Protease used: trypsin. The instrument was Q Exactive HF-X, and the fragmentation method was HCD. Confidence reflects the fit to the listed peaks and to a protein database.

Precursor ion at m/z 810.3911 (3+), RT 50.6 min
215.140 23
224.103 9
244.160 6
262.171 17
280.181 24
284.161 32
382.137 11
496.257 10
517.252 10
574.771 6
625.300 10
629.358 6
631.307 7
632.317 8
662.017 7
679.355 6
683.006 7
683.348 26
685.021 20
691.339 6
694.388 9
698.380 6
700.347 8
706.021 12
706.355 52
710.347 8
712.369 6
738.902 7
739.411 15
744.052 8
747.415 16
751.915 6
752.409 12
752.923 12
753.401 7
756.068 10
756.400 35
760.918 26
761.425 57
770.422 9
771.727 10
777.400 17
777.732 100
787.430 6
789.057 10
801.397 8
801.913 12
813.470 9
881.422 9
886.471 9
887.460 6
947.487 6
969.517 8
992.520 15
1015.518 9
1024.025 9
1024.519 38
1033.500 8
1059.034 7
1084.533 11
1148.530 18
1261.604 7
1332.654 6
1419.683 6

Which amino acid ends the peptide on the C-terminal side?
That is lysine (K).

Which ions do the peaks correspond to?
280.181: y2 +EK[+4.0251] | 496.257: y4 +SE | 625.300: y5 +E | 886.471: y7 +EK[+4.0251] | 1033.500: y8 +M[+15.9949] | 517.252: y8++ | 1148.530: y9 +D | 574.771: y9++ | 1261.604: y10 +L | 631.307: y10++ | 1332.654: y11 +A | 1419.683: y12 +S | 710.347: y12++ | 881.422: y15++ +ENV | 947.487: y16++ +K[+4.0251] | 1024.519: y18++ +PG | 683.348: y18+++ | 215.140: b2 +TL | 382.137: b3 +S[+79.9663] | 262.171: y2-H2O | 739.411: y6-H2O | 1084.533: y9-CH4SO | 992.520: y18-CH4SO++ | 1015.518: y18-H2O++ | 1059.034: y19-H3PO4++ | 284.161: b3-H3PO4 | 632.317: b12-H2O++ | 777.732: parent-H3PO4+++ | 789.057: parent-CH4SO+++ | 629.358: int PGK[+4.0251]ENV

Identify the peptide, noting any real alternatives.
TLS[+79.9663]PGK[+4.0251]ENVSALDM[+15.9949]EK[+4.0251]ESEEK[+4.0251]
Conf.: 99%
Other candidates: none